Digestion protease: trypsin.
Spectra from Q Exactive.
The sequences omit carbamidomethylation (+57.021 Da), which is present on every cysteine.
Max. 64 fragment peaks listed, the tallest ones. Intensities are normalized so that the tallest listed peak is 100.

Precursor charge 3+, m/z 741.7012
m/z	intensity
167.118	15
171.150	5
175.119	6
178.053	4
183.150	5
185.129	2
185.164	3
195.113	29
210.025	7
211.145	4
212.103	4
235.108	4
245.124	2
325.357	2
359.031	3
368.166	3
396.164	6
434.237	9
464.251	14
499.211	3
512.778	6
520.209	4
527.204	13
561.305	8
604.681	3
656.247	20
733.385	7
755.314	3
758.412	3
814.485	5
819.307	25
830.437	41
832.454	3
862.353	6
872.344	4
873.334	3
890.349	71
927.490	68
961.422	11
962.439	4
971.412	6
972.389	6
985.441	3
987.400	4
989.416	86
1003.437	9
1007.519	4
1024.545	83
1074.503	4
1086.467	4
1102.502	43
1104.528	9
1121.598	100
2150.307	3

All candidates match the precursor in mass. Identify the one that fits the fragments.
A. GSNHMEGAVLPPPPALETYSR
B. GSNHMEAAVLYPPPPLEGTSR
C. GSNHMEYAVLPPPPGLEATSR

C

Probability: 99%
Marked peaks:
internal PP-CO	167.12
y1	175.12
internal LP-CO	183.15
internal PP	195.11
internal LP	211.15
internal YA	235.11
y2-NH3	245.12
a4	368.17
b4	396.16
y4	434.24
y9++	464.25
a5	499.21
y10++	512.78
b5	527.20
y11++	561.31
b6	656.25
y7	733.39
b7	819.31
y8	830.44
a8	862.35
b8-H2O	872.34
b8	890.35
y9	927.49
a9	961.42
b9-H2O	971.41
b9-NH3	972.39
b9	989.42
y10-NH3	1007.52
y10	1024.55
a10	1074.50
b10	1102.50
y11	1121.60